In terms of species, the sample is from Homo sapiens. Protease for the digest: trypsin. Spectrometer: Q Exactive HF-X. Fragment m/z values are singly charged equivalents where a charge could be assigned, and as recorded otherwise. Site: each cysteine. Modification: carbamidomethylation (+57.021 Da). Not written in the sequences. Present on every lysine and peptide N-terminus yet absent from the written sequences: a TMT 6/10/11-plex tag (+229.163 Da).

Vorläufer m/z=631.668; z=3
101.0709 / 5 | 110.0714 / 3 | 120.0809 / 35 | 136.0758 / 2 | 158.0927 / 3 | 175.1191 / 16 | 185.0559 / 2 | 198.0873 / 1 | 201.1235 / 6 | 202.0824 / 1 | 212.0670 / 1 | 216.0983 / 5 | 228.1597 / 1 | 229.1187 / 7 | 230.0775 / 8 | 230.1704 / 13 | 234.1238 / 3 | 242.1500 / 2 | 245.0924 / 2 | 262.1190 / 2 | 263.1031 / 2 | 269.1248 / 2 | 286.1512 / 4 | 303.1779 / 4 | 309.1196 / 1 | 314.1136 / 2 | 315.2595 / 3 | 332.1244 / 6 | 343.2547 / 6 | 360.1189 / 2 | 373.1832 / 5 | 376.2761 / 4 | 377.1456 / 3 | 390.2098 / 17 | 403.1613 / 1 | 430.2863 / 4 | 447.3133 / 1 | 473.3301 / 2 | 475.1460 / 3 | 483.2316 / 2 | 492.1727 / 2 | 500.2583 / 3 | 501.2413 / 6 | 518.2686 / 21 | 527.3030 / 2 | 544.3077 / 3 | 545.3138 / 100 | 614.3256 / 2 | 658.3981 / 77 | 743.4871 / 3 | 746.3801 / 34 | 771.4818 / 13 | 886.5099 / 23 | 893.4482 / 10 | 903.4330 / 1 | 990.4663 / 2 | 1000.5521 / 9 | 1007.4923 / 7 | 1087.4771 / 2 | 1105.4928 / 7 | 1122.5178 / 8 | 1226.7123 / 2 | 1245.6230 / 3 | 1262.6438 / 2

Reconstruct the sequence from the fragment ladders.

Charge 3+ and m/z 631.668 put the neutral mass of the precursor at 1891.982 Da.

Start at 19.018 (water plus a proton) and follow the y series from the C-terminus:
y1 175.1191: +156.1013 = R
y2 303.1779: +128.0588 = Q
y3 390.2098: +87.0319 = S
y4 518.2686: +128.0588 = Q
y6 746.3801: +228.1115 = tentatively D + L/I, or E + V, or M + P, order unknown
y7 893.4482: +147.0681 = F
y8 1007.4923: +114.0441 = N
y9 1122.5178: +115.0255 = D
MH+ - last y ion: 770.47 = an unread stretch

b series, N-terminal end first, starting from the mass of a proton (1.007):
b1 343.2547: +342.2474 = L/I with the terminal +229.16
b2 430.2863: +87.0316 = S
b3 545.3138: +115.0275 = D
b4 658.3981: +113.0843 = L/I
b5 771.4818: +113.0837 = L/I
b6 886.5099: +115.0281 = D
b7 1000.5521: +114.0422 = N
b9 1262.6438: +262.0917 = tentatively D + F, or M + M, order unknown

b 1262.6438 plus y 746.3801 differs from the neutral mass plus two protons by 115.03 = D
b 1262.6438 plus y 518.2686 differs from the neutral mass plus two protons by 113.08 = L/I

LSDLIDNFDIQSQR is the matched peptide, and its calculated mass is 1891.984 Da. The ladders do not distinguish L from I.

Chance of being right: 0.99
Annotation: 545.3138 is b_3 | 658.3981 is b_4 | 120.0809 is imm. F | 746.3801 is y_6 | 886.5099 is b_6 | 518.2686 is y_4 | 390.2098 is y_3 | 175.1191 is y_1 | 230.1704 is cleaved tag | 771.4818 is b_5 | 893.4482 is y_7 | 1000.5521 is b_7 | 230.0775 is int(DN) | 1122.5178 is y_9 | 1105.4928 is y_9-NH3 | 1007.4923 is y_8 | 229.1187 is int(DL) | 501.2413 is y_4-NH3 | 343.2547 is b_1 | 201.1235 is int(DL-CO) | 101.0709 is imm. Q | 216.0983 is int(QS) | 373.1832 is y_3-NH3 | 303.1779 is y_2 | 286.1512 is y_2-NH3 | 430.2863 is b_2 | 500.2583 is y_4-H2O | 234.1238 is int(NF-CO) | 377.1456 is int(DNF) | 315.2595 is a_1 | 158.0927 is y_1-NH3 | 743.4871 is a_5 | 1245.6230 is b_9-NH3 | 262.1190 is int(NF) | 990.4663 is y_8-NH3 | 263.1031 is int(FD) | 614.3256 is y_5-NH3 | 492.1727 is int(DNFD) | 527.3030 is b_3-H2O | 242.1500 is int(IQ) | 1262.6438 is b_9 | 202.0824 is int(DN-CO) | 198.0873 is int(QS-H2O)